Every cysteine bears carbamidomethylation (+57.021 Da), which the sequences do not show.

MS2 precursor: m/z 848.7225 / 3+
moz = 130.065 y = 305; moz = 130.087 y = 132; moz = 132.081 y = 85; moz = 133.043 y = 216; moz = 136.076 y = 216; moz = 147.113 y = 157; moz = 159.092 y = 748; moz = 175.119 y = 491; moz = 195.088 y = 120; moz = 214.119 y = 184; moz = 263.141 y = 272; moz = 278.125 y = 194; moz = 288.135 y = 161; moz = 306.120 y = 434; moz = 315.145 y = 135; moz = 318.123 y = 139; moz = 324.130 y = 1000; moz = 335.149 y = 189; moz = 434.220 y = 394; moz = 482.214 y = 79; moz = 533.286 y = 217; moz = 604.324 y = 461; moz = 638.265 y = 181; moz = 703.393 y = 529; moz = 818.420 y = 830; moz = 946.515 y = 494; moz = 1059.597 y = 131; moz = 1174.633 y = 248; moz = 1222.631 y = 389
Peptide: EGHWGAVCDDGWDIKDVAVVCR, 99%
Calculated mass: 2543.1322 Da | Intensity explained: 76% | Cleavages seen: 12 of 21 | Species: Equus caballus | Measured neutral mass: 2543.146 Da | Residues the ladder does not order: E1-H3, W4-A6, V7-W12
Annotated peaks:
moz = 130.065 y = 305 ann = unknown; moz = 130.087 y = 132 ann = unknown; moz = 132.081 y = 85 ann = unknown; moz = 133.043 y = 216 ann = immonium C(cam); moz = 136.076 y = 216 ann = unknown; moz = 147.113 y = 157 ann = unknown; moz = 159.092 y = 748 ann = immonium W; moz = 175.119 y = 491 ann = y1; moz = 195.088 y = 120 ann = internal GH; moz = 214.119 y = 184 ann = unknown; moz = 263.141 y = 272 ann = unknown; moz = 278.125 y = 194 ann = unknown; moz = 288.135 y = 161 ann = unknown; moz = 306.120 y = 434 ann = b3-18; moz = 315.145 y = 135 ann = internal WGA; moz = 318.123 y = 139 ann = y2-17; moz = 324.130 y = 1000 ann = b3; moz = 335.149 y = 189 ann = y2; moz = 434.220 y = 394 ann = y3; moz = 482.214 y = 79 ann = unknown; moz = 533.286 y = 217 ann = y4; moz = 604.324 y = 461 ann = y5; moz = 638.265 y = 181 ann = b6; moz = 703.393 y = 529 ann = y6; moz = 818.420 y = 830 ann = y7; moz = 946.515 y = 494 ann = y8; moz = 1059.597 y = 131 ann = y9; moz = 1174.633 y = 248 ann = y10; moz = 1222.631 y = 389 ann = unknown

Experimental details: In terms of species, the sample is from Equus caballus. Conditions of this sample: material: synovial fluid; health: osteochondrosis; extract: ProteoMiner low-abundance protein enrichment, on-bead tryptic digest. The digest was prepared with trypsin. The measurements were made on Q Exactive.